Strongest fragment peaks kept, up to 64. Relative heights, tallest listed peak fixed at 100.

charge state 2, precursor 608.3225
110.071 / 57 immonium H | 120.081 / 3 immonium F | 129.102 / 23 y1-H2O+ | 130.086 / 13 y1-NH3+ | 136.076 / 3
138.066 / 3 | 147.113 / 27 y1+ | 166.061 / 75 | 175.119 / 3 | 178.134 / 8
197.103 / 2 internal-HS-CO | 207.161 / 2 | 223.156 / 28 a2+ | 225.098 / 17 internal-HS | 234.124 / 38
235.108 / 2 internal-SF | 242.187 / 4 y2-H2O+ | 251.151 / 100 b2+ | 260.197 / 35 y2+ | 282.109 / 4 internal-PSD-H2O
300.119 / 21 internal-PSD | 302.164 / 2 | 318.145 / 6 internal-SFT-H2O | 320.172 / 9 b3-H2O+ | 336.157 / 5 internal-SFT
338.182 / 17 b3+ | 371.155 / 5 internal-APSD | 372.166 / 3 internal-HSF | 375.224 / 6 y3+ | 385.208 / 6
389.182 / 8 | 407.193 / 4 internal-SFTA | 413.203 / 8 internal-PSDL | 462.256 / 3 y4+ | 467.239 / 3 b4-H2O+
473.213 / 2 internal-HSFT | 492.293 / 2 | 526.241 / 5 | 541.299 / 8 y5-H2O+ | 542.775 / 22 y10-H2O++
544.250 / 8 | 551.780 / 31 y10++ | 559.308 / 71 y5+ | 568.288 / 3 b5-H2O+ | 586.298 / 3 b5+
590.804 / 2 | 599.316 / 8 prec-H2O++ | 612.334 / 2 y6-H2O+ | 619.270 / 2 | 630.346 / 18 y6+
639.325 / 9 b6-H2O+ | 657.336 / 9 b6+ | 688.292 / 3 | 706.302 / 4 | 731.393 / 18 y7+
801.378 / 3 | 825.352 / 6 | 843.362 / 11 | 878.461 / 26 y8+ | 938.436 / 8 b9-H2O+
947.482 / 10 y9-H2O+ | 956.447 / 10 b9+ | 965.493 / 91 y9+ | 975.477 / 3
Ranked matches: {"IHSFTAPSDLK": "firm"}
Molecular formula: C55H86N14O17; Mass error: +0.7 ppm; Intensity explained: 79%; Cleavages seen: 10 of 10; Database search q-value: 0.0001; Protein: AAA domain-containing protein (GQ588_02575, A0A857DFM6); Species: Dehalobacter restrictus; Precursor neutral mass: 1214.630 Da; Stretches of unproven order: none

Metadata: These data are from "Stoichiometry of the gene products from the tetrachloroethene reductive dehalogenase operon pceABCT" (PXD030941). Organism(s): Dehalobacter restrictus. Cleaved with trypsin. MS2 spectra: HCD, acquired on Orbitrap Exploris 480.